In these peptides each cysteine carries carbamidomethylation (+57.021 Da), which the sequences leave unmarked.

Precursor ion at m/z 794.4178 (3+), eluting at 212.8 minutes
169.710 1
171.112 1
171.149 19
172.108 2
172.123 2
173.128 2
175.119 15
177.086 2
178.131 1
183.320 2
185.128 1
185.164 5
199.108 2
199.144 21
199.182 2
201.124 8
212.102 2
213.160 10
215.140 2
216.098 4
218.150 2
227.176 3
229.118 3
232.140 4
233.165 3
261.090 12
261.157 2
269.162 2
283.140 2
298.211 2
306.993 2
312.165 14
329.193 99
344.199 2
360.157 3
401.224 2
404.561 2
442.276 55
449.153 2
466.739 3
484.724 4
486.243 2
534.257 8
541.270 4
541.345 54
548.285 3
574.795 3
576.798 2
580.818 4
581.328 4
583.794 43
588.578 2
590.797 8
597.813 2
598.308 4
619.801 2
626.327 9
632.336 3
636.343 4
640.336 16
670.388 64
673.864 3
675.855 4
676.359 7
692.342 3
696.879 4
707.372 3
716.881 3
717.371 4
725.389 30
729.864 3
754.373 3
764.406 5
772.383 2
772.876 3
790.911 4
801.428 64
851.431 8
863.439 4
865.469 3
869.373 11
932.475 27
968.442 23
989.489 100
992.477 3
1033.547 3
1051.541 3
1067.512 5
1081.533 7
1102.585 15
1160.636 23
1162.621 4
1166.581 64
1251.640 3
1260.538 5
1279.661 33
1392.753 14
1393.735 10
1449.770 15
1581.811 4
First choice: VVVSNHQSSLDLLGMMEVLPGR
Confidence: 99%
Formula: C102H173N29O32S2
Error: +3.1 ppm
Matched intensity: 78%
Bond coverage: 16 of 21
Protein: 1-acyl-sn-glycerol-3-phosphate acyltransferase alpha (AGPAT1, Q99943)
Protein positions: 99-120
Neutral mass: 2380.232 Da
Order taken from the database: S4-H6, S9-D11
Explained peaks:
171.11: int LG
171.15: a_2
173.13: int SL-CO
175.12: y_1
185.16: int VL-CO
199.14: b_2
199.18: int LL-CO
201.12: int SL
213.16: int VL
216.10: int QS
227.18: int LL
229.12: int LD
232.14: y_2
261.09: int ME
298.21: b_3
312.17: y_3-NH3
329.19: y_3
360.16: int MEV
442.28: y_4
449.15: int GMME
466.74: y_8^2
486.24: y_9-H2O^2
541.35: y_5
583.79: b_11^2
636.34: b_6
640.34: b_12^2
670.39: y_6
696.88: b_13^2
716.88: b_14-NH3^2
725.39: b_14^2
764.41: b_7
790.91: b_15^2
801.43: y_7
851.43: b_8
932.48: y_8
989.49: y_9
1033.55: b_10-H2O
1102.59: y_10
1166.58: b_11
1279.66: b_12
1392.75: b_13
1449.77: b_14

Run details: Origin (species): Homo sapiens. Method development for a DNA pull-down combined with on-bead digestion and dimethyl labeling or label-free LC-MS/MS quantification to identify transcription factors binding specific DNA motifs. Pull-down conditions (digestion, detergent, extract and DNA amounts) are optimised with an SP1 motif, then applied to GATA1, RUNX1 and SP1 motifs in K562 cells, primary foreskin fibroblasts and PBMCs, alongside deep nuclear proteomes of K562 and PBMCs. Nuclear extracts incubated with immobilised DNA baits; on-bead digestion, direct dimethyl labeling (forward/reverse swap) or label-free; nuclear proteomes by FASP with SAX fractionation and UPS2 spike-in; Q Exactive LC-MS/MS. Experimental condition: material: peripheral blood mononuclear cell nuclear extract; treatment: none (nuclear proteome); extract: nuclear extract, FASP digest; method: label-free, SAX fractionation; fraction: SAX pH 4. The data were collected using HCD fragmentation.